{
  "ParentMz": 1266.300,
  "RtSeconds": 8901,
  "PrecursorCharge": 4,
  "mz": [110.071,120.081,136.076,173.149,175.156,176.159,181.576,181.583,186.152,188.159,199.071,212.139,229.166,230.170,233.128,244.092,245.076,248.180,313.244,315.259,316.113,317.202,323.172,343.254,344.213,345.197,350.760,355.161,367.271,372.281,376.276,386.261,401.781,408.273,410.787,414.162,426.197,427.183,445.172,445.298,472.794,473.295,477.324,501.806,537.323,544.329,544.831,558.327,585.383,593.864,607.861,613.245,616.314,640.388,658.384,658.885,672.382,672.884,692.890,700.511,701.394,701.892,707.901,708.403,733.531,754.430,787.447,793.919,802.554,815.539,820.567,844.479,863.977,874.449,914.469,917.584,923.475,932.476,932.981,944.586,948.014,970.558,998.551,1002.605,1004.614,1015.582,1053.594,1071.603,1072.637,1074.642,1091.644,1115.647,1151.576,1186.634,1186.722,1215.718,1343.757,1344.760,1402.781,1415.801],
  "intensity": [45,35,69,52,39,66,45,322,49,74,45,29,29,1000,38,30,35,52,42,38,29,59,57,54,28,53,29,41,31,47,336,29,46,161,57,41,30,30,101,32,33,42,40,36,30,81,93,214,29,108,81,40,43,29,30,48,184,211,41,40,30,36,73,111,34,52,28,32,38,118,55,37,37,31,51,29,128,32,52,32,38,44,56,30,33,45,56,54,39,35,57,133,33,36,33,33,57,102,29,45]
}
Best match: (tmt)-LK(tmt)DEGNVEALTDDGEEGS(ph)IDEADPY(ph)S(ph)DYFSS(ph)DSK(tmt)K(tmt)
Match confidence: 10%
Runners-up: (tmt)-LK(tmt)DEGNVEALT(ph)DDGEEGS(ph)IDEADPYS(ph)DYFSS(ph)DSK(tmt)K(tmt) [10%]; (tmt)-LK(tmt)DEGNVEALT(ph)DDGEEGSIDEADPY(ph)S(ph)DYFSS(ph)DSK(tmt)K(tmt) [10%]; (tmt)-LK(tmt)DEGNVEALT(ph)DDGEEGS(ph)IDEADPY(ph)SDYFSS(ph)DSK(tmt)K(tmt) [10%]
The fragments leave the site open.
Observed mass: 5061.171 Da
Labelled peaks, taking the likeliest candidate:
mz,ion
120.081,imm. F
136.076,imm. Y
230.170,cleaved tag
315.259,a1
316.113,internal GEE
343.254,b1
350.760,b2(2+)
367.271,y2(2+)
376.276,y1
401.781,y3-H2O(2+)
408.273,b3(2+)
410.787,y3(2+)
472.794,b4(2+)
558.327,b6(2+)
607.861,b7(2+)
672.382,b8(2+)
672.884,b8(2+) M+1
700.511,b2
701.394,y8-H3PO4(2+)
701.892,y8-H3PO4(2+) M+1
707.901,b9(2+)
708.403,b9(2+) M+1
733.531,y2
802.554,y3-H2O
815.539,b3
820.567,y3
917.584,y4-H2O
944.586,b4
1004.614,y5-H3PO4
1091.644,y6-H3PO4
1115.647,b6
1343.757,b8

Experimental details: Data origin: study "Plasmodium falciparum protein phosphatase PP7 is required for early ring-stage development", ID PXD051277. The biological material was derived from Plasmodium falciparum 3D7. Saponin-lysed schizont pellets, urea lysis, LysC/trypsin digestion, TMT10plex labelling and pooling, SMOAC (TiO2 then Fe-NTA) phosphopeptide enrichment, basic reversed-phase fractionation; Orbitrap Eclipse with HCD MS2 or SPS-MS3 acquisition. The proteins had been digested by trypsin. Instrument: Orbitrap Eclipse, HCD.